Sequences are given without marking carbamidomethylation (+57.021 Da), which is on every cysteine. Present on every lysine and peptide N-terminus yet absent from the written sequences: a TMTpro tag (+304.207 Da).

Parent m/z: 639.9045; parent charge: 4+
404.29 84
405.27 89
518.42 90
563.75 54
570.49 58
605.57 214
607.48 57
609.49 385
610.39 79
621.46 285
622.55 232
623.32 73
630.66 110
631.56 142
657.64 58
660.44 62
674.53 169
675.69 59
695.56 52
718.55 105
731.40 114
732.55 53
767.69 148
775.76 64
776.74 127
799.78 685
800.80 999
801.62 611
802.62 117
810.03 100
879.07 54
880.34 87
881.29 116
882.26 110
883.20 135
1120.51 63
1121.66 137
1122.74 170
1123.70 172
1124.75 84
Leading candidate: VAGGAAPSKPASAKK, high
Precursor mass error: -0.6 ppm
Matched intensity: 18%
Bond coverage: 4 of 14
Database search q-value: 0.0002
Protein match: Nucleolar and coiled-body phosphoprotein 1 (NOLC1, Q14978)
Order not shown by the fragments: A2-A5, P7-K9, P10-K15
Matched peaks: 404.29 b1, 605.57 y6++, 609.49 y9+++, 660.44 b5, 674.53 b9++, 718.55 y14+++, 731.40 b6, 732.55 b6 isotope

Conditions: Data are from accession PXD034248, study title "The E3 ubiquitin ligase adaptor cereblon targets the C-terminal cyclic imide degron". The material is from Homo sapiens. The enzyme used for digestion was trypsin. Tandem mass spectra were obtained by CID. The fragment scans are low resolution (about ±0.5 m/z).